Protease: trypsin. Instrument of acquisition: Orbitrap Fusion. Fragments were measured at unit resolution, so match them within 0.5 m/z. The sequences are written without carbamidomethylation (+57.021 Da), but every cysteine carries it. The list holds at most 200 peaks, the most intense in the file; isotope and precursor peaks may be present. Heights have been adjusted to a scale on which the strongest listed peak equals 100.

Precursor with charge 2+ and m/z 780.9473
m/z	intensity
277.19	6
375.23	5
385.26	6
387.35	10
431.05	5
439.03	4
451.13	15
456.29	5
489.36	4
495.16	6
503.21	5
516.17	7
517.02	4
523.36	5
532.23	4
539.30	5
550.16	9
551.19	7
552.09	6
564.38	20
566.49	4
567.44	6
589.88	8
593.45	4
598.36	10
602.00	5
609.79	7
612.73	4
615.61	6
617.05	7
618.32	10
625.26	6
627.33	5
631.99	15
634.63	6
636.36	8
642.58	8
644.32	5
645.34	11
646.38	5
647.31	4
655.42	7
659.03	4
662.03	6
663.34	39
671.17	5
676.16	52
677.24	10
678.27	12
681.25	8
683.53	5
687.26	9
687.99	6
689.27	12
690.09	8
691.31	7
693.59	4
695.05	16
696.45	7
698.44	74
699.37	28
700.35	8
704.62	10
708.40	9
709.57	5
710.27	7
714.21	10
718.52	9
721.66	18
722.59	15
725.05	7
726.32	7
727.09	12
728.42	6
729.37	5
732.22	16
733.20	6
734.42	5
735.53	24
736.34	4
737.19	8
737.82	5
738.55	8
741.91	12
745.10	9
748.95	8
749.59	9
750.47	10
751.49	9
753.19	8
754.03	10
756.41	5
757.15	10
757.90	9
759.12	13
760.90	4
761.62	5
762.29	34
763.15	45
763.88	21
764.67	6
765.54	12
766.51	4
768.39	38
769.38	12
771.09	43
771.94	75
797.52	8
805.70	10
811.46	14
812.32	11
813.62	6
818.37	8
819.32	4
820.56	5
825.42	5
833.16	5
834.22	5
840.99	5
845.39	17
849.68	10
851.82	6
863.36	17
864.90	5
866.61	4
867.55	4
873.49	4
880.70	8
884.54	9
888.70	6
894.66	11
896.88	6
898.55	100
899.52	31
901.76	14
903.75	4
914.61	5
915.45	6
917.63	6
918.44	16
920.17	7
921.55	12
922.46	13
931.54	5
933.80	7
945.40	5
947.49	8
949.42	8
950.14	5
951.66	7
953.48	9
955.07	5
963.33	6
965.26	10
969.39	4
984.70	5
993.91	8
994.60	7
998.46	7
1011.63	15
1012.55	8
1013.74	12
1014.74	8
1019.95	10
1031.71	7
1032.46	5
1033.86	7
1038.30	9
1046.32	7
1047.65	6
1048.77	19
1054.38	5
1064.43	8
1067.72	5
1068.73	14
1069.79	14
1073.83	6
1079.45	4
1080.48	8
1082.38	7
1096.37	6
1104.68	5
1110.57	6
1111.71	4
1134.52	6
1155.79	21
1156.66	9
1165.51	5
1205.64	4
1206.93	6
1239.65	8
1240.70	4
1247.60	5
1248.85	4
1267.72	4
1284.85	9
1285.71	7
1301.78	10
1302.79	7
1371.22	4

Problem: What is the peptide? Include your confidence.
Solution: LYESGISLPILDLK 99%

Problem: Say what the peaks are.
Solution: b2+ = 277.19 | y3+ = 375.23 | b5-H2O+ = 532.23 | b5+ = 550.16 | b6-H2O+ = 645.34 | b6-H2O+ isotope = 646.38 | b6+ = 663.34 | y6+ = 698.44 | y6+ isotope = 699.37 | b7+ = 750.47 | p-H2O++ = 771.94 | y7+ = 811.46 | b8-H2O+ = 845.39 | b8+ = 863.36 | y8+ = 898.55 | y8+ isotope = 899.52 | y9-NH3+ = 994.60 | y9+ = 1011.63 | y9+ isotope = 1012.55 | y10+ = 1068.73 | y11+ = 1155.79 | y11+ isotope = 1156.66 | y12-NH3+ = 1267.72 | y12+ = 1284.85 | y12+ isotope = 1285.71 | b12+ = 1301.78 | b12+ isotope = 1302.79

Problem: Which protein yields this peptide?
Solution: Lipoxygenase (KP509_04G085100, A0A8T2UYV8), residues 386 to 399.

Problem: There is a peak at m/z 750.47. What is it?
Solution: mz=750.47; ion=b7+; description=the first 7 residues (LYESGIS), charge 1+